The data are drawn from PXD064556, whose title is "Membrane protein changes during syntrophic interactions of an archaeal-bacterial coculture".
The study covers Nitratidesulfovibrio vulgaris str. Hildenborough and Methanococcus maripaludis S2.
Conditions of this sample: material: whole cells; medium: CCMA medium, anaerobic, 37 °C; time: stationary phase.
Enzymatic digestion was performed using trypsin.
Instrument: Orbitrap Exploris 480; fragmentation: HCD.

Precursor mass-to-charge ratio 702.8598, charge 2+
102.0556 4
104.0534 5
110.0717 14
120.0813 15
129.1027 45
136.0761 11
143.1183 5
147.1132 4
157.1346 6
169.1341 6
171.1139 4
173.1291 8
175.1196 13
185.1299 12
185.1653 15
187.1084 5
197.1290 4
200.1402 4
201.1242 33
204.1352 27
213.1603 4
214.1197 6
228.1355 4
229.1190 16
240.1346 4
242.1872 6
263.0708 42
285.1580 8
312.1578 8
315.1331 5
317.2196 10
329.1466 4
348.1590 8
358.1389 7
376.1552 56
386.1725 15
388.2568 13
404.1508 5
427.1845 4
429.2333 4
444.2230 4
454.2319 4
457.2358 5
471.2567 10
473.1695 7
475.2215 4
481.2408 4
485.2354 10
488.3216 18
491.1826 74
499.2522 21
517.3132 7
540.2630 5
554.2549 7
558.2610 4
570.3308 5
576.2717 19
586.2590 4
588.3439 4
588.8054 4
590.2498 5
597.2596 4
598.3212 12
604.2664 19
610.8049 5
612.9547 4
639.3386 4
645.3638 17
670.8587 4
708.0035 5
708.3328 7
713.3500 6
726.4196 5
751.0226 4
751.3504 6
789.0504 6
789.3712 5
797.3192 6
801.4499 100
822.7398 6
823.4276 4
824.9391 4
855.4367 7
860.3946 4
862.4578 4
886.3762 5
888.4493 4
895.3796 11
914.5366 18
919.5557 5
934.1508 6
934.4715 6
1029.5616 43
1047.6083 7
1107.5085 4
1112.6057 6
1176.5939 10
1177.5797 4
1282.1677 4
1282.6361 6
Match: DLM(ox)DIVGGAEALKG
Estimated confidence: high, 99%
Close rivals: none
Molecular formula: C59H101N15O22S | Calculated monoisotopic mass: 1403.6966 Da | Precursor mass error: +6.0 ppm | Matched intensity: 59% | Cleavages seen: 8 of 13
Annotated peaks: imm. E (102.0556); imm. M (104.0534); internal-AL-CO (157.1346); internal-AL (185.1299); internal-IV-CO (185.1653); y2-NH3 (187.1084); a2 (201.1242); y2 (204.1352); internal-IV (213.1603); internal-VGG (214.1197); b2 (229.1190); internal-LK (242.1872); internal-M(ox)D (263.0708); internal-VGGA (285.1580); b3-CH4SO (312.1578); internal-GGAE (315.1331); y3 (317.2196); internal-GAEA (329.1466); a3 (348.1590); b3 (376.1552); y4 (388.2568); b4-CH4SO (427.1845); b4-H2O (473.1695); internal-M(ox)DIV (475.2215); b4 (491.1826); y6-H2O (570.3308); a5 (576.2717); b5-H2O (586.2590); y12++ (588.8054); b5 (604.2664); b6-CH4SO (639.3386); y7 (645.3638); precursor-CH4SO++ (670.8587); y9 (801.4499); y10 (914.5366); y11 (1029.5616); y12-CH4SO (1112.6057); y12 (1176.5939)